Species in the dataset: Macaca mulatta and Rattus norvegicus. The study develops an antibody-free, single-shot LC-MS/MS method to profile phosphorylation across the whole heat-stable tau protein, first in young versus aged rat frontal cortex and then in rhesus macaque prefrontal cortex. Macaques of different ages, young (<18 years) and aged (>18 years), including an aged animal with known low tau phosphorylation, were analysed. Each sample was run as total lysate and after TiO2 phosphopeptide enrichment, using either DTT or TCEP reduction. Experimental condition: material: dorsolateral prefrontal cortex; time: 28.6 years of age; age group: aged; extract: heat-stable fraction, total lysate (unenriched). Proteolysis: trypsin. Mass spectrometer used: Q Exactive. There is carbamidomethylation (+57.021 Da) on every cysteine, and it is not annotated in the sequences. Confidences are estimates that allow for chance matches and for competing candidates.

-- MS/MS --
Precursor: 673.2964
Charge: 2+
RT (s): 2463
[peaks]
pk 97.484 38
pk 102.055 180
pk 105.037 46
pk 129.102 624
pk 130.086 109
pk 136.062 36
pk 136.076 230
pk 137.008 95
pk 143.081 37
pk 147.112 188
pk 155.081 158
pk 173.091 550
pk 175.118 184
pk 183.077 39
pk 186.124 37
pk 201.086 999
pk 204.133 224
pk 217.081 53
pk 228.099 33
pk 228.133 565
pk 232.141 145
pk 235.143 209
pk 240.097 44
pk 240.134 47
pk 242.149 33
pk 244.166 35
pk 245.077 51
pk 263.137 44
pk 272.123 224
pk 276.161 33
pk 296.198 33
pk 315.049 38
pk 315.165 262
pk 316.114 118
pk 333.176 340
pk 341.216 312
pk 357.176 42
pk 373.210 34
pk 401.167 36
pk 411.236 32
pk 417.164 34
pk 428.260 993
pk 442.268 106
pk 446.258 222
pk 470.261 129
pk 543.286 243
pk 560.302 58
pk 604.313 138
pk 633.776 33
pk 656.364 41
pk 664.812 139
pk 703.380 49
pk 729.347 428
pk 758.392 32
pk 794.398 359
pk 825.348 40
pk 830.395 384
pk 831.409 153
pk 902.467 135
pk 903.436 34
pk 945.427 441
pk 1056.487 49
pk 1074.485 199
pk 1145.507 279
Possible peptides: {"AEAEDTGEDPVGR": "99%"}
Modifications: none
Monoisotopic mass: 1344.5794 Da
Precursor mass error: -0.8 ppm
Explained intensity: 50%
Backbone bonds with an ion: 9 of 12
Source protein: Multimerin-2 (MMRN2, F7H4X6)
Location: 43-55
Precursor neutral mass: 1344.578 Da
Ions assigned:
102.055 immonium E
173.091 a2+
175.118 y1+
183.077 b2-H2O+
201.086 b2+
217.081 internal DT
232.141 y2+
245.077 internal ED
272.123 b3+
316.114 internal AED
401.167 b4+
411.236 y4-NH3+
428.260 y4+
543.286 y5+
729.347 y7+
830.395 y8+
945.427 y9+
1074.485 y10+
1145.507 y11+